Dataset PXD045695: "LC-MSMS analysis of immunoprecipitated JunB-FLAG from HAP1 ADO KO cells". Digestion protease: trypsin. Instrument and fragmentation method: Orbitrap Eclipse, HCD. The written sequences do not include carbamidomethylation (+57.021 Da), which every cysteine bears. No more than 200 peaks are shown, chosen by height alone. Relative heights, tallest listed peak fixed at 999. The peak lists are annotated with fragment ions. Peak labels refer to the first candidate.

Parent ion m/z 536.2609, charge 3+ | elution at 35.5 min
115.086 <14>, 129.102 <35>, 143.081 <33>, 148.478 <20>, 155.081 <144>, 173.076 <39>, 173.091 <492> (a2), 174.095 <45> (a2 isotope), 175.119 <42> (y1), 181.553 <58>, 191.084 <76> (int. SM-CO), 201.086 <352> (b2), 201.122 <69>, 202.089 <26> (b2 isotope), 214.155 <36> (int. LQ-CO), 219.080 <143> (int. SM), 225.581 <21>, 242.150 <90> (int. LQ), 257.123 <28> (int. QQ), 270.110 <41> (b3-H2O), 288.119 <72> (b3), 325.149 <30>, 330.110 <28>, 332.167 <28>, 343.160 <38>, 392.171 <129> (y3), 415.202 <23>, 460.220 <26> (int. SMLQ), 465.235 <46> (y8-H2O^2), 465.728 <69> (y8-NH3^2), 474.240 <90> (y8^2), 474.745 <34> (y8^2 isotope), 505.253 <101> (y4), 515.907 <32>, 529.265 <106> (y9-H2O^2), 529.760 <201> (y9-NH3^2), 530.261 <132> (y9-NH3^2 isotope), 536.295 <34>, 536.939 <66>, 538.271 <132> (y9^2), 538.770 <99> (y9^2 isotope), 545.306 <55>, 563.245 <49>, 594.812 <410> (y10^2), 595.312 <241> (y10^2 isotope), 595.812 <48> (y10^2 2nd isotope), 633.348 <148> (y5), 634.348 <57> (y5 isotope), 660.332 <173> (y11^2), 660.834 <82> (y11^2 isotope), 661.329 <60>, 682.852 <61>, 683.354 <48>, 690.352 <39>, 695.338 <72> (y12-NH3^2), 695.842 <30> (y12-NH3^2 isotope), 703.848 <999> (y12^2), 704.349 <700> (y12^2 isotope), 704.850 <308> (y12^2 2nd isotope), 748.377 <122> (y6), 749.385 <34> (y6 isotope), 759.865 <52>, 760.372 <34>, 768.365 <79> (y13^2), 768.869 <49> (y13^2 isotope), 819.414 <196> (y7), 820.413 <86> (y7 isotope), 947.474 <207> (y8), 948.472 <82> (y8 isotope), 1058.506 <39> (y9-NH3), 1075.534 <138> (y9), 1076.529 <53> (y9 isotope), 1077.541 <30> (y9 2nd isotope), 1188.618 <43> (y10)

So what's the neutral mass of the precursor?
The neutral mass is 1605.761 Da, from (m/z − 1.00728) × 3.

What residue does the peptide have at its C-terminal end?
R, that is, arginine.

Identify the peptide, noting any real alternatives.
1) AESMLQQADKLGCR (99%)